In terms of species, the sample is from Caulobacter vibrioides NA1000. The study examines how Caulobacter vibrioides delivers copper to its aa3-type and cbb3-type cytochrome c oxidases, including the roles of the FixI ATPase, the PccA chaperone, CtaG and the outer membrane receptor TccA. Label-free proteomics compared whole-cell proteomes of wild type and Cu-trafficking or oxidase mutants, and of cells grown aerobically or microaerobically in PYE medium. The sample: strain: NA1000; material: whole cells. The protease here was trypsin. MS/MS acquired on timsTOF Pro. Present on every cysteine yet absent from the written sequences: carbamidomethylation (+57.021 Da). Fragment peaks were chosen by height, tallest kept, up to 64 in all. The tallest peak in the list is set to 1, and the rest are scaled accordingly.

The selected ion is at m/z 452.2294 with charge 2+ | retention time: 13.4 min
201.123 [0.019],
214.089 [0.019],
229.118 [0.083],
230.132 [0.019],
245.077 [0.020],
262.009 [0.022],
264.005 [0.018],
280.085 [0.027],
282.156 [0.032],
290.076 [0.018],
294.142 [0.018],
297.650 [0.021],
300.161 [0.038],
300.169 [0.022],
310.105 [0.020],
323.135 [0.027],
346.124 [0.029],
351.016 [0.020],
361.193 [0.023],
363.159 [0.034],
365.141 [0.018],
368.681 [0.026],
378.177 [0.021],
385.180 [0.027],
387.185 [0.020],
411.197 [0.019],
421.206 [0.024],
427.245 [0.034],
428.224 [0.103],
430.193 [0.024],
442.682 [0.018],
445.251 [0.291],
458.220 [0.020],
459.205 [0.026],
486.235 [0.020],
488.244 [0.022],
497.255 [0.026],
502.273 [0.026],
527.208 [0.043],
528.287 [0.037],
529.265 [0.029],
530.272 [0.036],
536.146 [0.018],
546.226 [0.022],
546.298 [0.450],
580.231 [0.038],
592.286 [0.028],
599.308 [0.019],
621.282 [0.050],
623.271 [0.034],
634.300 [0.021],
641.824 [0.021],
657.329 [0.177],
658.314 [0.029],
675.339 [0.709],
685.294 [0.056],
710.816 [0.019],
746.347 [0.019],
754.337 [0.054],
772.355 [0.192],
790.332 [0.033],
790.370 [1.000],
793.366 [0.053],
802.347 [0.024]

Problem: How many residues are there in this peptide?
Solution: 8 amino acid residues.

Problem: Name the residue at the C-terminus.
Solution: Arginine, R.

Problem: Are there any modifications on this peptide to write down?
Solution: Negative.

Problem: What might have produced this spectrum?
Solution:
#1 LDETQAAR: 99%

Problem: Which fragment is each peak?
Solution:
ion	m/z
y4+	445.251
y5+	546.298
y6+	675.339
y7+	790.370
b2+	229.118
b4+	459.205
y3-NH3+	300.169
y4-NH3+	428.224
y5-H2O+	528.287
y5-NH3+	529.265
y6-H2O+	657.329
y7-H2O+	772.355
a2+	201.123
internal DE	245.077
internal DET	346.124
internal ETQA	430.193

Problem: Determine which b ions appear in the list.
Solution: b2 and b4.

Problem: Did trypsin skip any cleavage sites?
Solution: None were missed.

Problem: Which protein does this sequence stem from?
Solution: Probable glycine dehydrogenase (decarboxylating) subunit 2 (gcvPB, Q9A354), residues 500 to 507.

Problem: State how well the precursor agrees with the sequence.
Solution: With a calculated m/z of 452.2302, the error comes to -1.7 ppm.